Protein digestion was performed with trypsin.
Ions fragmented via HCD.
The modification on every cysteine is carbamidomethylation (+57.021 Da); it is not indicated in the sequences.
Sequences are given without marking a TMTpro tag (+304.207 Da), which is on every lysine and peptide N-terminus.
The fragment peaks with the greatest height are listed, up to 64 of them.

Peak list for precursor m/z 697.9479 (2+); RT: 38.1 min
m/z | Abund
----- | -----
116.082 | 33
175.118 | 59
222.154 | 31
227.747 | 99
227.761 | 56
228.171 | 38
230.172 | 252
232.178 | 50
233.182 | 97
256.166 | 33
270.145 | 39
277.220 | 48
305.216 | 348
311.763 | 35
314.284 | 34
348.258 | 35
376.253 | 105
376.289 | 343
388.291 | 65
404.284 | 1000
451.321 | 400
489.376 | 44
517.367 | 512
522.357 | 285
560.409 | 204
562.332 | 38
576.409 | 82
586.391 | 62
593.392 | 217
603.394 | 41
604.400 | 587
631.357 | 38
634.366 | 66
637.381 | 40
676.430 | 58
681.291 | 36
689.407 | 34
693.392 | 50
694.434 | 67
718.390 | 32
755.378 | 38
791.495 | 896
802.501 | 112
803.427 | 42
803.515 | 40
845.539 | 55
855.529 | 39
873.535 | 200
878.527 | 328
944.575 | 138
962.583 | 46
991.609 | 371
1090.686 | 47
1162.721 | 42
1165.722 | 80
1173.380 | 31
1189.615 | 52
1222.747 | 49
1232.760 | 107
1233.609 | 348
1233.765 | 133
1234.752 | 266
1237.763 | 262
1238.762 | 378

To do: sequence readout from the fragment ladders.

With a charge of 2+, the precursor at m/z 697.9479 amounts to 1393.881 Da as a neutral molecule.

y series, reading in from the C-terminus, initial value water plus a proton (19.018):
y1 451.321: +432.303 = K(+304.21)
y2 522.357: +71.036 = A
y3 593.392: +71.035 = A
y4 694.434: +101.042 = T
y5 791.495: +97.061 = P
y6 878.527: +87.032 = S
y7 991.609: +113.082 = L/I
The last y ion falls 403.28 short of MH+, which corresponds to V with the terminal +304.21

b series, N-terminal residue first, counted from a proton (1.007):
b1 404.284: +403.277 = V with the terminal +304.21
b2 517.367: +113.083 = L/I
b3 604.400: +87.033 = S
b5 802.501: +198.101 = possibly P + T (order not shown)
b6 873.535: +71.034 = A
b7 944.575: +71.040 = A
Subtracting water and the last b ion from MH+: 432.30 = K(+304.21)

The match is the peptide VLSPTAAK. Its calculated mass is 1393.879 Da. The steps do not tell L from I, so the letters chosen there are not shown by the ladders.

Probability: 99%
What each peak is: 451.32: y1, 522.36: y2, 593.39: y3, 694.43: y4, 791.50: y5, 878.53: y6, 991.61: y7, 404.28: b1, 517.37: b2, 604.40: b3, 802.50: b5, 873.54: b6, 944.58: b7, 676.43: y4-H2O, 586.39: b3-H2O, 855.53: b6-H2O, 376.29: a1, 489.38: a2, 576.41: a3, 845.54: a6, 270.15: int PTA, 305.22: whole tag